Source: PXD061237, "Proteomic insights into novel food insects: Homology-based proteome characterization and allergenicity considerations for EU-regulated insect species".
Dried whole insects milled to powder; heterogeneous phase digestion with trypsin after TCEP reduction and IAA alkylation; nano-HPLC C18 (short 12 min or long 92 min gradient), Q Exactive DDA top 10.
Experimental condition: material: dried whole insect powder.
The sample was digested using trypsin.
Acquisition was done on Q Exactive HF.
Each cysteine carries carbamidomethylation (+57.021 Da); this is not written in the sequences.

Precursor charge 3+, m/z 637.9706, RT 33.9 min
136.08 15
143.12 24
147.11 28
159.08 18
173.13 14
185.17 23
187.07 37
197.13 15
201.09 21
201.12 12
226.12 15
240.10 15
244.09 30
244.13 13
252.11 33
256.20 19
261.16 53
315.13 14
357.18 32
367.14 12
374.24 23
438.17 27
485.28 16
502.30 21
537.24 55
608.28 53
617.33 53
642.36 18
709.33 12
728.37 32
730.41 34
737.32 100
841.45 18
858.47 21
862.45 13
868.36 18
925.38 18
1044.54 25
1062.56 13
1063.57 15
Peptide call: HNDAVAEMGEQIDQLNK (near certain)
Mods: none; Molecular formula: C78H126N24O30S; Calculated mass: 1910.8792 Da; Explained intensity: 76%; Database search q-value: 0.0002; Order taken from the database: H1-N2
Matched peaks: 147.11 [y1], 159.08 [internal-DA-CO], 187.07 [internal-DA], 201.09 [internal-AE], 244.09 [internal-DQ], 244.13 [y2-NH3], 252.11 [b2], 261.16 [y2], 315.13 [internal-GEQ], 357.18 [internal-QID], 367.14 [b3], 374.24 [y3], 438.17 [b4], 485.28 [y4-NH3], 502.30 [y4], 537.24 [b5], 608.28 [b6], 617.33 [y5], 709.33 [a7], 730.41 [y6], 737.32 [b7], 841.45 [y7-NH3], 858.47 [y7], 868.36 [b8], 925.38 [b9], 1044.54 [y9]